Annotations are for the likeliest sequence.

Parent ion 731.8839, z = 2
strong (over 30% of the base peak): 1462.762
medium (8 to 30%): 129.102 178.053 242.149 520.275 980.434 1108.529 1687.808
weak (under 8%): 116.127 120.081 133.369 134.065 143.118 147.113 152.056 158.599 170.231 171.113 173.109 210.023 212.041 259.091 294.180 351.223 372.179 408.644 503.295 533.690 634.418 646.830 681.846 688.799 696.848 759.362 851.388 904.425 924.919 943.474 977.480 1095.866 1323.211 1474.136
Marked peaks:
ion	m/z
y(1) +K	147.113
y(2) +F	294.180
y(4) +PE	520.275
y(7) +AME	851.388
y(8) +E	980.434
y(9) +K	1108.529
y(11)^2 +AL	646.830
b(2) +AV	171.113
b(3) +A	242.149
y(1)-18	129.102
a(2)	143.118
precursor	1462.762
immonium F	120.081
Putative peptide: AVALKEAMEPEFK
Match confidence: 99%
Mods: none | Mass error: -0.3 ppm | Explained intensity: 64% | Bond coverage: 8 of 12 | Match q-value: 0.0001 | Source protein: Serine hydroxymethyltransferase (glyA, Q8XA55) | Species: Escherichia coli | Observed mass: 1461.753 Da

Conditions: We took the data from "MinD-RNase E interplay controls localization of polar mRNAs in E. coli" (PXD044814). The biological material was derived from Escherichia coli. Conditions of this sample: strain: chi1488 (minicell-producing); material: minicells (cell poles); extract: anti-GFP pull-down of MS2-GFP-bound RNA, on-bead tryptic digest. Proteins were proteolysed with trypsin. Instrument of acquisition: Q Exactive Plus. Note that fragments of known charge are reported as if singly charged.